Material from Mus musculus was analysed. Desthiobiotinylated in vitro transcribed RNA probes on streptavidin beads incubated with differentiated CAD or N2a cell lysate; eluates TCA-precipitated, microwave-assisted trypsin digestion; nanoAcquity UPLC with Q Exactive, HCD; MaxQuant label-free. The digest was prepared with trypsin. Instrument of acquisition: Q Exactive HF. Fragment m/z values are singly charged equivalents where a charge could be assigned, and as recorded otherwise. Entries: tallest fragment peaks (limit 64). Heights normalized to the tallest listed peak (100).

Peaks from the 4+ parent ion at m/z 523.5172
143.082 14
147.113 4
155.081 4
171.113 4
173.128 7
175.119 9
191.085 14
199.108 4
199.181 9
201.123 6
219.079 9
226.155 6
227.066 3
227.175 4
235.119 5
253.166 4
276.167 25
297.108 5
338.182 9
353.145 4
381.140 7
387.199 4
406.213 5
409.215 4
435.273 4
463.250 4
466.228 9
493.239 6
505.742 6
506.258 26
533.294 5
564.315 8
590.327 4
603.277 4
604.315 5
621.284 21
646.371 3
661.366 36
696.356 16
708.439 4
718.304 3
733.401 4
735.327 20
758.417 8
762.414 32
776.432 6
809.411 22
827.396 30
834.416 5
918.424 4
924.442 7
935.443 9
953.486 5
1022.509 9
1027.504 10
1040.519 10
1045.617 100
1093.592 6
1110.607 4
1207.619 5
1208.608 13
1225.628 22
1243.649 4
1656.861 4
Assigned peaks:
m/z 175.12: y1+ +R
m/z 276.17: y2+ +T
m/z 506.26: y4+ +TE
m/z 621.28: y5+ +D
m/z 735.33: y6+ +N
m/z 935.44: y8+ +SL
m/z 1243.65: b12+
m/z 387.20: y3-H2O+
m/z 603.28: y5-H2O+
m/z 718.30: y6-NH3+
m/z 918.42: y8-NH3+
m/z 227.07: b2-NH3+
m/z 381.14: b4-NH3+
m/z 493.24: b5-H2O+
m/z 953.49: b9-NH3+
m/z 1040.52: b10-NH3+
m/z 1225.63: b12-H2O+
m/z 646.37: internal PKPHSV
Ranking: {"QDGPLPKPHSVSLNDTETR": "probable"}
Mods: none
Formula: C88H143N27O32
Precursor mass error: +0.2 ppm
Intensity explained: 28%
Source protein: Vesicle-associated membrane protein-associated protein A (Vapa, Q9WV55)
Location: 155-173
Taxon: Mus musculus
Observed mass: 2090.040 Da